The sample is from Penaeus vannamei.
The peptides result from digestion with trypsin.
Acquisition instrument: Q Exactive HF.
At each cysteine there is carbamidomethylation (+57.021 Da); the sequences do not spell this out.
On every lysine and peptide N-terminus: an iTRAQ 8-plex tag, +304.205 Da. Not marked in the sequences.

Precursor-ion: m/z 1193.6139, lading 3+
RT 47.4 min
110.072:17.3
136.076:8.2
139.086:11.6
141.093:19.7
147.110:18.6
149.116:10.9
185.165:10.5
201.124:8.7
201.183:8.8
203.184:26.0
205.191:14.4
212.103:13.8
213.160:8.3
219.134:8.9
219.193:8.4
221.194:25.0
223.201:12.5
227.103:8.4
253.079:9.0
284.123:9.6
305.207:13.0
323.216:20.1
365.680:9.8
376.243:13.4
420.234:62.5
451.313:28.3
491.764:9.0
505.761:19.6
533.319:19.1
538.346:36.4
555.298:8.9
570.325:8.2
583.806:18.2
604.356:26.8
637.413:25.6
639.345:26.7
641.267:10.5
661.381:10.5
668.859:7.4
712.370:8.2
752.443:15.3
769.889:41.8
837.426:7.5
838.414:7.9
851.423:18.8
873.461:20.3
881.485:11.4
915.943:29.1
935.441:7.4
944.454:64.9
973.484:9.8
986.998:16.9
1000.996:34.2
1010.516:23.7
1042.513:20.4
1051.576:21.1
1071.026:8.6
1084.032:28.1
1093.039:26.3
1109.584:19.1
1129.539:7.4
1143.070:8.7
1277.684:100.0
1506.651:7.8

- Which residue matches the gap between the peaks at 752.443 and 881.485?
  Observed difference: 129.042. Matching residue: glutamate (E). Residue mass: 129.043.

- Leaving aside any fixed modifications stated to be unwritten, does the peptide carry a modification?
  Nope.

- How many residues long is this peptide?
  Residue count: 29.

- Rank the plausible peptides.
    DIAGPDHVGLGSDYEGITTVPEGLEDVSK, confident

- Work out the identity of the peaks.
  m/z 451.313: y1
m/z 538.346: y2
m/z 637.413: y3
m/z 752.443: y4
m/z 881.485: y5
m/z 1051.576: y7
m/z 1277.684: y9
m/z 639.345: y9²⁺
m/z 420.234: b1
m/z 533.319: b2
m/z 604.356: b3
m/z 661.381: b4
m/z 873.461: b6
m/z 1010.516: b7
m/z 505.761: b7²⁺
m/z 1109.584: b8
m/z 555.298: b8²⁺
m/z 583.806: b9²⁺
m/z 668.859: b11²⁺
m/z 712.370: b12²⁺
m/z 769.889: b13²⁺
m/z 851.423: b14²⁺
m/z 915.943: b15²⁺
m/z 944.454: b16²⁺
m/z 1000.996: b17²⁺
m/z 935.441: b16-H2O²⁺
m/z 1042.513: b18-H2O²⁺
m/z 1093.039: b19-H2O²⁺
m/z 201.124: internal TV
m/z 227.103: internal PE
m/z 284.123: internal PEG
m/z 110.072: imm H
m/z 136.076: imm Y